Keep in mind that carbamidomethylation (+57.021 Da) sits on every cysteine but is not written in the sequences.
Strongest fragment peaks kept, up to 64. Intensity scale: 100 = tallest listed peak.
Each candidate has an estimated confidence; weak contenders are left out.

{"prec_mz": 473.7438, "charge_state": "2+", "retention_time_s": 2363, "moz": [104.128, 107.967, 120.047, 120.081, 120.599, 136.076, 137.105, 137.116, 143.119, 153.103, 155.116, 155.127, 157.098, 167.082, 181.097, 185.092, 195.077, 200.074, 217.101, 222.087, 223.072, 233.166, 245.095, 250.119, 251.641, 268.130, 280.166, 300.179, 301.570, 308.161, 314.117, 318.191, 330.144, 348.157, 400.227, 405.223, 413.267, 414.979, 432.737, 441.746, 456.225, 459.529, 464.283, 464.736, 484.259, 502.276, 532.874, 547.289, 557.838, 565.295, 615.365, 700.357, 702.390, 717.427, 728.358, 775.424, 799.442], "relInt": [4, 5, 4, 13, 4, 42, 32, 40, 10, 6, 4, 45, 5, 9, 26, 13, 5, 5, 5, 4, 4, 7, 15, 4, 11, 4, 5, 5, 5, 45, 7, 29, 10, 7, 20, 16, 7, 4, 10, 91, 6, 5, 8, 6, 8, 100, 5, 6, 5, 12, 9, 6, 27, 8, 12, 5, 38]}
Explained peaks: 155.127 = y1 | 318.191 = y2 | 405.223 = y3 | 502.276 = y4 | 251.641 = y4(2+) | 615.365 = y5 | 702.390 = y6 | 799.442 = y7 | 400.227 = y7(2+) | 245.095 = b2 | 137.116 = y1-H2O | 300.179 = y2-H2O | 484.259 = y4-H2O | 181.097 = b2-CH4SO | 268.130 = b3-CH4SO | 314.117 = b3-H2O | 565.295 = b6-CH4SO | 728.358 = b7-CH4SO | 120.047 = a1 | 217.101 = a2 | 441.746 = precursor-CH4SO(2+) | 464.736 = precursor-H2O(2+) | 157.098 = int. PS-CO | 167.082 = int. PS-H2O | 185.092 = int. PS | 330.144 = int. PSY-H2O | 348.157 = int. PSY | 136.076 = immonium Y
Interpretation: M[+15.9949]PSLPSYK[+8.0142]
Reliability: 99%
Close rivals: -
PTMs: oxidation on M1 and a heavy SILAC label on K8 | Explained intensity: 72% | Cleavages seen: 7 of 7 | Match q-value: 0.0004 | Protein: Transketolase (TKT, P29401) | Residues whose order the peaks leave open: none

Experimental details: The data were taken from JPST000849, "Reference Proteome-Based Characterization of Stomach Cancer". The sample was sourced from Homo sapiens. Conditions of this sample: strain: MKN-45; material: cells; health: stomach cancer; fraction: fraction 7. Protease used: trypsin. The fragmentation method was HCD, and the measurements were made on Q Exactive.